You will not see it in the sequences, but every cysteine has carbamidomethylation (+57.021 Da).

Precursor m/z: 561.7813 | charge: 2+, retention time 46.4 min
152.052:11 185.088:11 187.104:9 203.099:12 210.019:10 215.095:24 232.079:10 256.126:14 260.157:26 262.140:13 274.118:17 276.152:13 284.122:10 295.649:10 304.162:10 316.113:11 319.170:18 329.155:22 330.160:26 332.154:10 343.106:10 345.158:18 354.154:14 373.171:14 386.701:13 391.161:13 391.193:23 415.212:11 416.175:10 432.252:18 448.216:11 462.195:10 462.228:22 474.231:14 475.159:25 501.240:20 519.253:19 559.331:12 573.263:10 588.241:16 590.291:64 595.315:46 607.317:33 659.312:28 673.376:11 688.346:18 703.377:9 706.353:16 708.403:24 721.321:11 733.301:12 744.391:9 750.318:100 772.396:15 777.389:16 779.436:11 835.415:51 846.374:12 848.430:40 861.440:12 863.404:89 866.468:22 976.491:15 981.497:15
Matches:
  KFDQACLIQ	high
Theoretical neutral mass: 1121.5539 Da | Error: -5.2 ppm | Cleavages seen: 6 of 8 | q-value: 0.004 | Source protein: Major capsid protein (gp32, A9J7B7) | Location: 125-133 | Taxon: Pseudomonas phage | Neutral mass: 1121.548 Da | Peptide ends: one end was not made by the enzyme
Fragment assignments: y2 = 260.16, b5^2 = 295.65, internal ACL = 345.16, internal FDQ = 391.16, b3 = 391.19, internal FDQA = 462.20, internal DQAC = 475.16, b4-H2O = 501.24, b4 = 519.25, b5-NH3 = 573.26, b5 = 590.29, b6-NH3 = 733.30, b6 = 750.32, b7-NH3 = 846.37, b7 = 863.40, b8 = 976.49

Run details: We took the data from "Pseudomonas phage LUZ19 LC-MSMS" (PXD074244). Organism of origin: Pseudomonas phage LUZ19. SDT buffer lysis (SDS, DTT, 95°C), FASP trypsin digestion; nanoLC on Acclaim PepMap C18 (100 min gradient) with Impact II QTOF, CaptiveSpray nanoBooster, data-dependent CID MS/MS. For digestion, trypsin was used. For these measurements the instrument was impact II.